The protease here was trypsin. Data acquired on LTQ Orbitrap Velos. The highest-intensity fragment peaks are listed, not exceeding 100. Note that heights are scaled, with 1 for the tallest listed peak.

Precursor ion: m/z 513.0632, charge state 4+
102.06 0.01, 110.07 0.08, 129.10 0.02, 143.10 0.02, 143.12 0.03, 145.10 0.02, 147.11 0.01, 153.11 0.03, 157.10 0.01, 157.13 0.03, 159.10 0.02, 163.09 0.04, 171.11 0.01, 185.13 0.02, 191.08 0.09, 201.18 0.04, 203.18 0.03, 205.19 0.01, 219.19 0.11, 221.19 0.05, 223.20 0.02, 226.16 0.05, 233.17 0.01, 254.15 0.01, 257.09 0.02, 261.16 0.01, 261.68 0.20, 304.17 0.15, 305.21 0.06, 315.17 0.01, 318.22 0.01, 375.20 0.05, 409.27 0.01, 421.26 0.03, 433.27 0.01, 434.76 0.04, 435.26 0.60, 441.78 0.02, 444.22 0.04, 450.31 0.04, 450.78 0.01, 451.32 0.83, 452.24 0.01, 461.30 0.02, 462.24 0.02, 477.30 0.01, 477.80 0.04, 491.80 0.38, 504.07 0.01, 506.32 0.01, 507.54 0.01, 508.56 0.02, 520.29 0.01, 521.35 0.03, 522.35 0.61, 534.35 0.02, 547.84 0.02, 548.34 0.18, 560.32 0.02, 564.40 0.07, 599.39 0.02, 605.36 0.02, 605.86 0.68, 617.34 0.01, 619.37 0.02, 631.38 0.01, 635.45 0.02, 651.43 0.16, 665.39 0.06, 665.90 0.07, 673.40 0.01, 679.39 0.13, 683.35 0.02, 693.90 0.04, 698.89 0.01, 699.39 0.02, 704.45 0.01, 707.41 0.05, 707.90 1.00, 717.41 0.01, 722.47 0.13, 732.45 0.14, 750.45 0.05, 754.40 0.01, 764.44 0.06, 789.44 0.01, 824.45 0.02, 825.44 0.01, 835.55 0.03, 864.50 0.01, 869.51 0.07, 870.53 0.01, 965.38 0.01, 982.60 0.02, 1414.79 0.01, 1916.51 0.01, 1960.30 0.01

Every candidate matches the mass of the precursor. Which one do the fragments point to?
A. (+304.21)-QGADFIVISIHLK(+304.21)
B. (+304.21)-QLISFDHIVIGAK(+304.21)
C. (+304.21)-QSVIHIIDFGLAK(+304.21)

The answer is C. Per candidate, the matched b and y ions number 4 for A, 8 for B and 20 for C.

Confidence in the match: 99%
Ion assignments:
110.07,Imm-H
143.12,internal-GL-CO
157.13,internal-LA-CO
171.11,internal-GL
185.13,internal-LA
226.16,y1++
261.68,y2++
305.21,tag ion
318.22,y3++
433.27,b1
435.26,b5++
451.32,y1
491.80,b6++
508.56,precursor-H2O++++
520.29,b2
522.35,y2
548.34,b7++
605.86,b8++
619.37,b3
635.45,y3
679.39,b9++
698.89,b10-H2O++
699.39,b10-NH3++
707.90,b10++
732.45,b4
764.44,b11++
869.51,b5
982.60,b6
1414.79,b10